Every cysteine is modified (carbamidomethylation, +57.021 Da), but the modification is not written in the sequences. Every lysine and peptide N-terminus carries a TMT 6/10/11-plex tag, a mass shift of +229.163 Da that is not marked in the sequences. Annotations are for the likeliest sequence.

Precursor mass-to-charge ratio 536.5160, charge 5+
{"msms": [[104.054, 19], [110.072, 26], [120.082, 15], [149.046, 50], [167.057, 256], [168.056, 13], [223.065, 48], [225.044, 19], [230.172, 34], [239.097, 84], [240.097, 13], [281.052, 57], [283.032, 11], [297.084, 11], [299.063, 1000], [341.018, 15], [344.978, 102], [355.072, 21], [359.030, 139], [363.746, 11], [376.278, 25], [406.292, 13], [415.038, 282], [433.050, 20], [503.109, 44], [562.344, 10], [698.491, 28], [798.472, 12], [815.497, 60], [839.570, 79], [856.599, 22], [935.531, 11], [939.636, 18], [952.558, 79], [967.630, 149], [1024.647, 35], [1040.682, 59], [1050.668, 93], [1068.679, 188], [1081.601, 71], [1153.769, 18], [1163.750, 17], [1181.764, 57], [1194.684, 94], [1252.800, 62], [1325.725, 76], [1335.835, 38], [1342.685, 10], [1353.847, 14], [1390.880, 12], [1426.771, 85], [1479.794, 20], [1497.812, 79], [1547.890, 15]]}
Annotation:
- 376.278: y(1)
- 562.344: y(3)
- 815.497: y(5)
- 952.558: y(6)
- 1081.601: y(7)
- 1194.684: y(8)
- 1325.725: y(9)
- 1426.771: y(10)
- 1497.812: y(11)
- 363.746: b(4)++
- 839.570: b(5)
- 967.630: b(6)
- 1068.679: b(7)
- 1181.764: b(8)
- 1252.800: b(9)
- 1353.847: b(10)
- 798.472: y(5)-NH3
- 935.531: y(6)-NH3
- 1479.794: y(11)-H2O
- 1050.668: b(7)-H2O
- 1163.750: b(8)-H2O
- 1335.835: b(10)-H2O
- 939.636: a(6)
- 1040.682: a(7)
- 1153.769: a(8)
- 104.054: Imm-M
- 110.072: Imm-H
- 230.172: tag ion
Peptide call: RVQILQTLATMLEHPRGEK
Certainty: 99%
Modified residues: only the fixed ones
Elemental formula: C112[13C]8H206N32[15N]2O32S
Error: -1.2 ppm
Backbone bonds with an ion: 13 of 18
Source protein: Nucleoid occlusion factor SlmA (slmA, Q0KF59)
Position in protein: 41-59
Observed mass: 2677.544 Da
Residues the ladder does not order: R1-I4, P15-R16, G17-E18

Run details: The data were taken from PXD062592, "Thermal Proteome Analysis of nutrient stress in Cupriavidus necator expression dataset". The sample originates from Cupriavidus necator H16. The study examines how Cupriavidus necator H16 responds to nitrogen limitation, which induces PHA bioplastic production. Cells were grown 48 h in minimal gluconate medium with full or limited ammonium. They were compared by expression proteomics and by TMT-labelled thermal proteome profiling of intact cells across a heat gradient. Experimental condition: strain: H16; material: cells. The sample was digested using trypsin. The instrument used was Q Exactive. These are deconvoluted peaks, so an ion of higher charge, the precursor included, can appear at its 1+ m/z.